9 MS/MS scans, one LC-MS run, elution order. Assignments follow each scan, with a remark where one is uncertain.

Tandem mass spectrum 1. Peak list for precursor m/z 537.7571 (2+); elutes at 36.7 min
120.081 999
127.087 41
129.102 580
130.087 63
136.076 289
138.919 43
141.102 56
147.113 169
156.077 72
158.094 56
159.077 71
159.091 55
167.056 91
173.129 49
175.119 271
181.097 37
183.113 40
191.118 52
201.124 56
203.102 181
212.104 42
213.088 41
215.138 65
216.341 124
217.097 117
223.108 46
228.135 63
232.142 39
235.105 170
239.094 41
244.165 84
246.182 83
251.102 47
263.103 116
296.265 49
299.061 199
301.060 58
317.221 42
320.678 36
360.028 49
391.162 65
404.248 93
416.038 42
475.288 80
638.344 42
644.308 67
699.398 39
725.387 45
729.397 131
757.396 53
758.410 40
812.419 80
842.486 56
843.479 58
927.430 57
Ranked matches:
* FDSSYASAVK - secure
PTMs: none
Protein: GPI anchored protein, putative (NFIA_106410, A1CX01)
Protein positions: 174-183
Identified fragments:
imm(F)	120.081
y1-H2O	129.102
imm(Y)	136.076
a2	235.105
y1	147.113
b2	263.103
y4	404.248
y2	246.182
y5	475.288
y8	812.419
internal AS	159.077
y1-NH3	130.087
y9	927.430
internal SY	251.102
internal SY-CO	223.108
y7	725.387
y6	638.344
y3	317.221

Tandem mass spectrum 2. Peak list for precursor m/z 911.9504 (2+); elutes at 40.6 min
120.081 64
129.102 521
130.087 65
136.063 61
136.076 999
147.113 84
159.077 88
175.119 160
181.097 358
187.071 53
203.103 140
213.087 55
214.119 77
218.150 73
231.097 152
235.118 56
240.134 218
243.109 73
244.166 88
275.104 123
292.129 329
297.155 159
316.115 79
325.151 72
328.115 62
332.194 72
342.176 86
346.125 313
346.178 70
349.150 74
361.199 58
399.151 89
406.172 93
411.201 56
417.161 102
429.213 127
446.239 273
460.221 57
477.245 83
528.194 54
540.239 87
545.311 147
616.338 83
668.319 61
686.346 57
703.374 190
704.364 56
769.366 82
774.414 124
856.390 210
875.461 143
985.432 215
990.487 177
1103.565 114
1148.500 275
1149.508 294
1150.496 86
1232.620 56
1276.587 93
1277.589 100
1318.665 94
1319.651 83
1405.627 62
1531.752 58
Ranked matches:
* YQGGVSGAIDTASAVNNAK - secure
PTMs: none
Protein: Hydrophobic surface binding protein A (NFIA_004090, A1DK14)
Protein positions: 47-65
Identified fragments:
imm(Y)	136.076
y1-H2O	129.102
b2	292.129
y4	446.239
y7	703.374
y10	990.487
y5	545.311
y9	875.461
y4-NH3	429.213
y8	774.414
b2-NH3	275.104
y11	1103.565
y14	1318.665
b4	406.172
internal QGGV	342.176
y1	147.113
y6	616.338
internal GGV	214.119
b3	349.150
y2	218.150
internal QGG	243.109
y3	332.194
y1-NH3	130.087
y17	1531.752
y7-NH3	686.346

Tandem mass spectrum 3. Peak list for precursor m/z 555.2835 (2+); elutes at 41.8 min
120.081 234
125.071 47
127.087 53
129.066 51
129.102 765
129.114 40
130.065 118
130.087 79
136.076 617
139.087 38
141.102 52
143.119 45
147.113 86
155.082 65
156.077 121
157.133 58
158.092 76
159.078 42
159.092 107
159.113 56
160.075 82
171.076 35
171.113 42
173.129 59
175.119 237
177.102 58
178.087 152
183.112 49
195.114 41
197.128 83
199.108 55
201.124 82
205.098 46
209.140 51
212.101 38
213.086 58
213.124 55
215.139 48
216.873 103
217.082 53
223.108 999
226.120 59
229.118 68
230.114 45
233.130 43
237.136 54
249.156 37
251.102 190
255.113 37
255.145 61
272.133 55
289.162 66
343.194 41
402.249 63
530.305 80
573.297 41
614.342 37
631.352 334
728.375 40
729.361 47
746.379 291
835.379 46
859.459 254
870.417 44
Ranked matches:
* SYLDTQLNR - secure
PTMs: none
Identified fragments:
a2	223.108
imm(Y)	136.076
y5	631.352
y6	746.379
y7	859.459
y1	175.119
b2	251.102
internal LD-CO	201.124
y4	530.305
y1-NH3	158.092
internal LD	229.118
y2	289.162
y3	402.249
y2-NH3	272.133
internal DT	217.082
y6-NH3	729.361
internal TQ	230.114
y6-H2O	728.375
imm(R)	129.114
internal TQ-H2O	212.101

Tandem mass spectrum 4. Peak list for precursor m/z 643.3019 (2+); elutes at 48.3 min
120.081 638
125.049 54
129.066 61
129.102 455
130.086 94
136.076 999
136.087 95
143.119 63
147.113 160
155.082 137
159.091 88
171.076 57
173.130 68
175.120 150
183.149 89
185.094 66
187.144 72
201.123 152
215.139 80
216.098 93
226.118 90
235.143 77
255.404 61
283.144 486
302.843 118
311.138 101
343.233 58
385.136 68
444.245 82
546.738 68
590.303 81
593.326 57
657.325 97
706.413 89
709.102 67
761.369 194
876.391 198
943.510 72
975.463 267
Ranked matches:
* FYVDGNNGPFR - secure
PTMs: none
Identified fragments:
imm(Y)	136.076
imm(F)	120.081
a2	283.144
y9	975.463
y8	876.391
y7	761.369
y1	175.120
internal GP	155.082
b2	311.138
y5	590.303

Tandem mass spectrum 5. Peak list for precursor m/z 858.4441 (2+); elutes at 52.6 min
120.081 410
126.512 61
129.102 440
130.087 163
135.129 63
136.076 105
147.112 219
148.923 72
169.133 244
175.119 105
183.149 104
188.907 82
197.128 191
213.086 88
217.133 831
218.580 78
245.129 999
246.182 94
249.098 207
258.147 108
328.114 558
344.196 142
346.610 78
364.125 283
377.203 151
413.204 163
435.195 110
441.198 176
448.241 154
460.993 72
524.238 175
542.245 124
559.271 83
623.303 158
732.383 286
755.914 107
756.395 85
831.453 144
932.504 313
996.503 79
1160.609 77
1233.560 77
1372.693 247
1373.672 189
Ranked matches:
* FPVPDDITVK(fo)QATEK - probable
PTMs: formylation on K10
Identified fragments:
b2	245.129
a2	217.133
internal PDD	328.114
y1-H2O	129.102
imm(F)	120.081
y8	932.504
y6	732.383
y12	1372.693
internal PV-CO	169.133
y1	147.112
internal PV	197.128
internal PDDI	441.198
internal PVPDD	524.238
y1-NH3	130.087
y4	448.241
y3	377.203
y7	831.453
b3	344.196
internal PDDIT	542.245
y2-H2O	258.147
internal PD	213.086
y5-NH3	559.271
y10	1160.609

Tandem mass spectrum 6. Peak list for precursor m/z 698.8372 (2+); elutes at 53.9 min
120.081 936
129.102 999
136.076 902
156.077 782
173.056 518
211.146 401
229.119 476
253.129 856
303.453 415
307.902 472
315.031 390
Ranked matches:
* DGAGQMFIPLNPH - outside chance
Identified fragments:
imm(F)	120.081
y2	253.129
y1	156.077
b2	173.056

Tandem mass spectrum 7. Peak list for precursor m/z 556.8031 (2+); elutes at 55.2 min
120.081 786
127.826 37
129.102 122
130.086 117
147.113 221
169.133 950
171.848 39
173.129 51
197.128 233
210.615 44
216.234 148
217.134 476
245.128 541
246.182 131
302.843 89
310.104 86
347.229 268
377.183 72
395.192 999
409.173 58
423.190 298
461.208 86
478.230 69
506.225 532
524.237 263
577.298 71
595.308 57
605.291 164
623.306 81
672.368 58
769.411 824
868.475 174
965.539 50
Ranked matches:
* FPVPD(-h2o)DITVK - uncertain
* FPVPDD(-h2o)ITVK - uncertain
Identified fragments (top candidate):
internal PV-CO	169.133
y7	769.411
imm(F)	120.081
b2	245.128
internal PVPD(-h2o)D	506.225
a2	217.134
internal PD(-h2o)DI	423.190
y3	347.229
internal PD(-h2o)DIT	524.237
internal PV	197.128
y1	147.113
y8	868.475
y2	246.182
y1-H2O	129.102
y1-NH3	130.086
internal PD(-h2o)D	310.104
internal PD(-h2o)DITV	623.306
y6	672.368
internal VPD(-h2o)D	409.173
y9	965.539

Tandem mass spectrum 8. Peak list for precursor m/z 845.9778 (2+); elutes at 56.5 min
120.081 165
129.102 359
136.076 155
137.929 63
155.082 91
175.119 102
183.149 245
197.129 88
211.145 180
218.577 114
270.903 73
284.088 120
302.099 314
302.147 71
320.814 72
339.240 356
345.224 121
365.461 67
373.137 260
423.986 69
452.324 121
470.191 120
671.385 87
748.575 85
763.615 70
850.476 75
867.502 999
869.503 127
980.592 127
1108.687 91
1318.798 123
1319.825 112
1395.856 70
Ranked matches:
* (fo)-DTGAPIKIPVGPATLGR - favoured
* DT(fo)GAPIKIPVGPATLGR - outside chance
Identified fragments (top candidate):
y9	867.502
internal PIK	339.240
b3	302.099
b4	373.137
internal PI-CO	183.149
internal PI	211.145
y10	980.592
internal PIKI	452.324
y3	345.224
b3-H2O	284.088
b5	470.191
y1	175.119
internal GP	155.082
y11	1108.687
internal PV	197.129
y7	671.385
y9-NH3	850.476

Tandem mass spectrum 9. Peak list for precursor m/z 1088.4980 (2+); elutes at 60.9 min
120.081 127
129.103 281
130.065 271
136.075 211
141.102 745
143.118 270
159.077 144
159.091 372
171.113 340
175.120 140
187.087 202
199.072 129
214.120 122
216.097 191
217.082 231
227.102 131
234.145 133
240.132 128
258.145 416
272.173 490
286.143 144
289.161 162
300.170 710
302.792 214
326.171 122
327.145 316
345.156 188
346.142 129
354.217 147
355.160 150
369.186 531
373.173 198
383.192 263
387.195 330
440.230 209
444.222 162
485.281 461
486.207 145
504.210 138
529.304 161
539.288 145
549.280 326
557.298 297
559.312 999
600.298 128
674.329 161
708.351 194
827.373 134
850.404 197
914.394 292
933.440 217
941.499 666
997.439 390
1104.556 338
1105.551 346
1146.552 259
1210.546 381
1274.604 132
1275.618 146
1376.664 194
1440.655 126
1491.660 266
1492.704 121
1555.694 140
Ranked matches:
* IWSSVDMVNVMSYDLM(ox)NR - uncertain
Identified fragments:
b2	300.170
b3-H2O	369.186
a2	272.173
y4-CH4SO	485.281
imm(W)	159.091
b3	387.195
y4	549.280
y7	914.394
imm(Y)	136.075
y7-CH4SO	850.404
internal MVN	345.156
y2	289.161
y1	175.120
y6	827.373
internal VDM	346.142

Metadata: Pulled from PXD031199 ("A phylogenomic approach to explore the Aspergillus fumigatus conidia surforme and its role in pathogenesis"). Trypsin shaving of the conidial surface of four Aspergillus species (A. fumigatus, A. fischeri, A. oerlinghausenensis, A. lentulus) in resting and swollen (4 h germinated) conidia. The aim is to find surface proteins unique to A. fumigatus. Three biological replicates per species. Sample details: material: conidial surface peptides (trypsin shaving); medium: potato dextrose agar. Digestion of the proteins employed trypsin. Spectra were acquired on Q Exactive HF.